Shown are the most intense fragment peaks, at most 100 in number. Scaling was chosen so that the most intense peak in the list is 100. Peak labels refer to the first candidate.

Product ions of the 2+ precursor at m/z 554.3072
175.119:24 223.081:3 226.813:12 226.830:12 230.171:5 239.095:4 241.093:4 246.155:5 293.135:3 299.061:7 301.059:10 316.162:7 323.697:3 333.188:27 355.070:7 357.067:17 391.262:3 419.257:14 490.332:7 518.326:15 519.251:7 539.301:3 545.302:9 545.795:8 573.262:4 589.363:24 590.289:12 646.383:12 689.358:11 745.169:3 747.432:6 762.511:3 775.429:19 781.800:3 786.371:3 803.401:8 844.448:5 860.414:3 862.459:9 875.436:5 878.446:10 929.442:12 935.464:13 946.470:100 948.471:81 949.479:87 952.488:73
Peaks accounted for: [(333.188, "y3+"), (175.119, "y1+"), (589.363, "b3+"), (775.429, "b5+"), (518.326, "b2+"), (419.257, "b1+"), (590.289, "y6+"), (646.383, "b4+"), (689.358, "y7+"), (545.302, "p-H2O++"), (862.459, "b6+"), (545.795, "p-NH3++"), (519.251, "y5+"), (316.162, "y3-NH3+"), (490.332, "a2+"), (747.432, "a5+"), (844.448, "b6-H2O+"), (246.155, "y2+"), (573.262, "y6-NH3+"), (391.262, "a1+")]
Best candidate: [TMTpro]-NVAGESAR
Match probability: 99%
Elemental formula: C39[13C]7H79N13[15N]2O16; Monoisotopic mass: 1106.6005 Da; Mass error: -0.6 ppm; Explained intensity: 32%; Bond coverage: 7 of 7; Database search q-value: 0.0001; Protein's organism: Bdellovibrio bacteriovorus; Measured neutral mass: 1106.600 Da; Order taken from the database: none

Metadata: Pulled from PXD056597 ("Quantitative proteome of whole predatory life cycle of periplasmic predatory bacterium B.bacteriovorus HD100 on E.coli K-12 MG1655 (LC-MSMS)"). Source species: Bdellovibrio bacteriovorus HD100. Recorded for this sample: strain: HD100 and K-12 MG1655; material: cell pellet; genotype: wild type; medium: Ca/HEPES buffer. Cleavage enzyme: trypsin. Measured on Orbitrap Fusion Lumos.